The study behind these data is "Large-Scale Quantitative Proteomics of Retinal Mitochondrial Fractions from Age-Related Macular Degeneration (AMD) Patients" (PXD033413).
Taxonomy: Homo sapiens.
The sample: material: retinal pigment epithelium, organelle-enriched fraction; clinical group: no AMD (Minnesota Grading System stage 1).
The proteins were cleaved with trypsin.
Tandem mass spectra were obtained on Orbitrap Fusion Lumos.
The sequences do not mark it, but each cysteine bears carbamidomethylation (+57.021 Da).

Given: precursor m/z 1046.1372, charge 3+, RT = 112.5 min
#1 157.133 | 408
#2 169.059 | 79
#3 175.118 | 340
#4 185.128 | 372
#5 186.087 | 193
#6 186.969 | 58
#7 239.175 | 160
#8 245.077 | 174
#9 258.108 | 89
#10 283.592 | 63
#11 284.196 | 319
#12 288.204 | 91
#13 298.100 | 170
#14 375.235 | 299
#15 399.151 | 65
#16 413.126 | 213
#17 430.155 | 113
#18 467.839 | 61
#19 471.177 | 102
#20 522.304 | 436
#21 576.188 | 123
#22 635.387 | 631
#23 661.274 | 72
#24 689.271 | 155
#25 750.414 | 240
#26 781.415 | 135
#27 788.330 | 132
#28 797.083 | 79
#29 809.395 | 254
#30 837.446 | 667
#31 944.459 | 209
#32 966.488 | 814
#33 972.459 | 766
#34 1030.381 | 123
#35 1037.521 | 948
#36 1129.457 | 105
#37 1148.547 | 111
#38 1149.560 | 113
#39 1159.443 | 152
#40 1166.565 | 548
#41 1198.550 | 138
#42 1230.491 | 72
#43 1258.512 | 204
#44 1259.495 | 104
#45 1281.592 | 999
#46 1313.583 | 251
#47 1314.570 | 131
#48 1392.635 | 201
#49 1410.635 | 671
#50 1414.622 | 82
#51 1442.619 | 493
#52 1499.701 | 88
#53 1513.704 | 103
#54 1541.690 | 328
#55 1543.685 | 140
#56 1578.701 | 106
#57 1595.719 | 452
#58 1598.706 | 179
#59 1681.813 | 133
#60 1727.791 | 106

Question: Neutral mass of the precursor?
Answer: The calculation (m/z − 1.00728) × 3 returns 3135.390 Da.

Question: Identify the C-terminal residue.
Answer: Arginine [R].

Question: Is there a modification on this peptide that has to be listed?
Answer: No, none to report.

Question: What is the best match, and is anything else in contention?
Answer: ALVLDCHYPEDEVGQEDEAESDIFSIR - 99%

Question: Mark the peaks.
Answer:
m/z 1281.592: y11
m/z 1037.521: y9
m/z 966.488: y8
m/z 972.459: b8
m/z 1410.635: y12
m/z 837.446: y7
m/z 635.387: y5
m/z 1166.565: y10
m/z 1442.619: b12
m/z 1595.719: y14
m/z 522.304: y4
m/z 157.133: a2
m/z 185.128: b2
m/z 175.118: y1
m/z 1541.690: b13
m/z 284.196: b3
m/z 375.235: y3
m/z 809.395: b7
m/z 1313.583: b11
m/z 750.414: y6
m/z 413.126: int(DCH)
m/z 944.459: a8
m/z 1392.635: y12-18
m/z 186.087: int(GQ)
m/z 1598.706: b14
m/z 245.077: int(ED)
m/z 1198.550: b10
m/z 576.188: int(DCHY)
m/z 1149.560: y10-18 iso1
m/z 430.155: int(GQED)
m/z 1148.547: y10-18
m/z 1578.701: y14-17
m/z 1513.704: a13
m/z 288.204: y2
m/z 258.108: int(QE)
m/z 1414.622: a12